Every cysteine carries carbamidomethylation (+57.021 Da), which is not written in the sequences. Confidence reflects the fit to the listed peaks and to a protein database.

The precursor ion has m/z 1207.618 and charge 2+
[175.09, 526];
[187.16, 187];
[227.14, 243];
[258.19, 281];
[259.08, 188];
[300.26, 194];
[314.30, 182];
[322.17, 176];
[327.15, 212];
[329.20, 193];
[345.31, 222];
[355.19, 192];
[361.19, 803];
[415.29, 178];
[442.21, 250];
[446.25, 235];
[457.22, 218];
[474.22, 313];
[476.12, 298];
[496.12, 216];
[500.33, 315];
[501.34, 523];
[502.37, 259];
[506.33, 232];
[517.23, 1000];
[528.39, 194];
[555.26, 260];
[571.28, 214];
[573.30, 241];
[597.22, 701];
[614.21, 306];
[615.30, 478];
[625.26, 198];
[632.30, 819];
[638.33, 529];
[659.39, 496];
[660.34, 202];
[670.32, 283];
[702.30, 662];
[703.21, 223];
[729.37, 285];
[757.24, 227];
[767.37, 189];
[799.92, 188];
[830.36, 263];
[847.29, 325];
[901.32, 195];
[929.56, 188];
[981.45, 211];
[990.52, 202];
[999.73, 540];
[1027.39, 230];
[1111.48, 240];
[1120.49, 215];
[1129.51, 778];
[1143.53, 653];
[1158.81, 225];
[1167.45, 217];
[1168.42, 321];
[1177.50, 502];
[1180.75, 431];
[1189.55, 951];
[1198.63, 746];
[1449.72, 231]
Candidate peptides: {"SSGEIVNLTPNASNTVQPVALM(ox)R": "very high"}
Elemental formula: C101H172N30O36S
Residues whose order the peaks leave open: G3-E4, N7-T9, P10-T15, P18-V19, A20-L21, M22-R23
Explained peaks: 175.09 y1 or b2 | 322.17 y2 | 361.19 b4 | 446.25 a5 | 457.22 b5-17 | 474.22 b5 | 506.33 y4 | 555.26 b6-18 | 573.30 b6 | 670.32 b7-17 | 702.30 y6 | 703.21 y6 13C | 830.36 y7 | 901.32 b9 | 929.56 y8 | 981.45 b10-17 | 1120.49 y21^2 | 1198.63 parent-18^2

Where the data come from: The material is from Salmonella phage SPN3US. The sample: material: cells; medium: M9CA medium with glucose. Peptides were produced with trypsin as the protease. Instrument = Orbitrap Fusion Lumos. Expect fragment mass errors of up to 0.5 m/z.